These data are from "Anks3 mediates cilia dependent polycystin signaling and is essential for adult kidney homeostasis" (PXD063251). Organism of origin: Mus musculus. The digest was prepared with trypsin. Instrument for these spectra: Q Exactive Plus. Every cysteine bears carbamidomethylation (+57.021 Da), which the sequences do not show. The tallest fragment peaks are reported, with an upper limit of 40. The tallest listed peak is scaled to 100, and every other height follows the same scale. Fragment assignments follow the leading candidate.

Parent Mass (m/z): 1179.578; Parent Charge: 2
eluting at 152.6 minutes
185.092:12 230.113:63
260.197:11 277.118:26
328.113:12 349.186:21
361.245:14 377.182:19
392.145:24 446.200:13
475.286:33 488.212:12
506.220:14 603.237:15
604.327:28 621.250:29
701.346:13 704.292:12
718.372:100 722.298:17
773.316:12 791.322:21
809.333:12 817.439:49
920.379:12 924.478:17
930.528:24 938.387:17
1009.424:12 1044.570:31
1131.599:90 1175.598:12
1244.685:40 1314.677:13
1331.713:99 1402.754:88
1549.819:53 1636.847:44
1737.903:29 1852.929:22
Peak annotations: 260.197: y2+ | 361.245: y3+ | 475.286: y4+ | 604.327: y5+ | 718.372: y6+ | 817.439: y7+ | 930.528: y8+ | 1044.570: y9+ | 1131.599: y10+ | 1244.685: y11+ | 1331.713: y12+ | 1402.754: y13+ | 1549.819: y14+ | 1636.847: y15+ | 1737.903: y16+ | 1852.929: y17+ | 230.113: b3+ | 377.182: b4+ | 506.220: b5+ | 621.250: b6+ | 722.298: b7+ | 809.333: b8+ | 701.346: y6-NH3+ | 1314.677: y12-NH3+ | 488.212: b5-H2O+ | 603.237: b6-H2O+ | 704.292: b7-H2O+ | 791.322: b8-H2O+ | 938.387: b9-H2O+ | 1009.424: b10-H2O+ | 349.186: a4+ | 277.118: internal FE | 392.145: internal FED
Top hit: TGAFEDTSFASLSNLVNENTLK
How sure: very high
Molecular formula: C102H160N26O38
Monoisotopic mass: 2357.1387 Da
Intensity explained: 93%
Backbone bonds with an ion: 18 of 21
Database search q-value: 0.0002
Organism: Mus musculus
Neutral mass: 2357.141 Da
Termini: one end was not made by the enzyme